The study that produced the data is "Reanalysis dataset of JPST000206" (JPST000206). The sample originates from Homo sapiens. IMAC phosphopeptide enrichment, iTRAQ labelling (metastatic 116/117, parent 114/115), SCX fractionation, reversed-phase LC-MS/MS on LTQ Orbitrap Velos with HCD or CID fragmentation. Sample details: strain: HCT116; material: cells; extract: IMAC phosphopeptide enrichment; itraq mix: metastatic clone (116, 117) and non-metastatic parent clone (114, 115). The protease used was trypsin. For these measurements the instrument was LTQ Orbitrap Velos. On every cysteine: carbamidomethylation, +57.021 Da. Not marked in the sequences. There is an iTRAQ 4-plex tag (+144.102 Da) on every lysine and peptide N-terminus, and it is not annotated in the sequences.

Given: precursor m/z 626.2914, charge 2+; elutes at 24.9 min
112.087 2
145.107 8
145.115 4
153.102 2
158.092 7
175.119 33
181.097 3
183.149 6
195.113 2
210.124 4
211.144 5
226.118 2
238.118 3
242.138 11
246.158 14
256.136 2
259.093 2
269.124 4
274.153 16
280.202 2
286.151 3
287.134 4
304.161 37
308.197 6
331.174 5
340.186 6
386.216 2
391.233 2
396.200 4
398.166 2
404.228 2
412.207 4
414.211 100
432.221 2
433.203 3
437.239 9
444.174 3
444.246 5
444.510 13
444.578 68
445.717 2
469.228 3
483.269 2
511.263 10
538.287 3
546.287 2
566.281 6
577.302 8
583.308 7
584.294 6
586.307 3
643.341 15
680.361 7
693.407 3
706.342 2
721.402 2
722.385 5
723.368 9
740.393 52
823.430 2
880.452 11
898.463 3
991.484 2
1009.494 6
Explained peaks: b3-H3PO4 = 414.21; y6 = 740.39; y2 = 304.16; y1 = 175.12; b1 = 274.15; y5 = 643.34; a1 = 246.16; y8-H3PO4 = 880.45; b4-H3PO4 = 511.26; int. PPIE = 437.24; y6-NH3 = 723.37; p-H3PO4^2+ = 577.30; tag ion = 145.11; y1-NH3 = 158.09; int. PI-CO = 183.15; int. PPIEE = 566.28; int. PIE = 340.19; int. PPI = 308.20; b2 = 331.17; y6-H2O = 722.39; int. PI = 211.14; y2-NH3 = 287.13; int. PIEE = 469.23; y3 = 433.20; y2-H2O = 286.15; y7-H3PO4 = 823.43; b6-H3PO4 = 721.40; imm(R-NH3) = 112.09; y4 = 546.29; int. EE = 259.09; int. PP = 195.11
Proposed peptide: EGT(+79.97)PPIEER, almost certain, 99%
Elemental formula: C47[13C]3H83N13[15N]O21P | Theoretical neutral mass: 1250.5666 Da | Protein: P antigen family member 4 (PAGE4, O60829) | Residues the ladder does not order: none